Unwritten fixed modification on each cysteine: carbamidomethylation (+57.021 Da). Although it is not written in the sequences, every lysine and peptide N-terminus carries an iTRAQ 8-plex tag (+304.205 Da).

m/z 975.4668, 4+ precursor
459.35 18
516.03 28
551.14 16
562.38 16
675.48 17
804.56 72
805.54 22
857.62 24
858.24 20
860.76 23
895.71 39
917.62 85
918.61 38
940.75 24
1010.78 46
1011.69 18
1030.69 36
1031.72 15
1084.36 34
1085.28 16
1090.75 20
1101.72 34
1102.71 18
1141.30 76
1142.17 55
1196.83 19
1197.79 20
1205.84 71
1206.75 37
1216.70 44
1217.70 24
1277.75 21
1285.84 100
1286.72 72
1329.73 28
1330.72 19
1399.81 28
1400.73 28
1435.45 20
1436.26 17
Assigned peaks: 459.35 [b6(2+)] | 516.03 [b7(2+)] | 562.38 [b3] | 675.48 [b4] | 804.56 [b5] | 805.54 [b5 13C] | 857.62 [y22(3+)] | 860.76 [y15(2+)] | 917.62 [b6] | 918.61 [b6 13C] | 940.75 [b14(2+)] | 1010.78 [y18(2+)] | 1030.69 [b7] | 1031.72 [b7 13C] | 1084.36 [y19(2+)] | 1090.75 [b17(2+)] | 1101.72 [b8] | 1102.71 [b8 13C] | 1141.30 [y20(2+)] | 1196.83 [y21-18(2+)] | 1205.84 [y21(2+)] | 1216.70 [b9] | 1217.70 [b9 13C] | 1285.84 [y22(2+)] | 1329.73 [b10] | 1330.72 [b10 13C] | 1399.81 [y24(2+)] | 1435.45 [y25(2+)]
ID: EGALELLADLCENM[Oxidation]DNAADFCQLSGM[Oxidation]HLLVGR
Certainty: 90%
Competing matches: none
PTMs: oxidation on M14 and oxidation on M26
Formula: C156[13C]7H264N45[15N]O56S4
Precursor error: +1.8 ppm
Explained intensity: 74%
Bond coverage: 13 of 31
Protein: Hsp70-binding protein 1 (Hspbp1, Q6IMX7)
Location: 119-150

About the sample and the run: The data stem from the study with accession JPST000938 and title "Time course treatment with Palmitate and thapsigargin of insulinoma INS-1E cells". The specimen is from Rattus rattus. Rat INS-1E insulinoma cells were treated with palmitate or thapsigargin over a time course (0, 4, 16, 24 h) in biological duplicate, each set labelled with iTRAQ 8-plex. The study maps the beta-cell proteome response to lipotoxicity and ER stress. Experimental condition: material: INS-1E insulinoma cells; strain: INS-1E. Protease for the digest: trypsin. Tandem mass spectra were obtained on LTQ Orbitrap Velos by means of CID fragmentation. The fragment scans are low resolution (about ±0.5 m/z).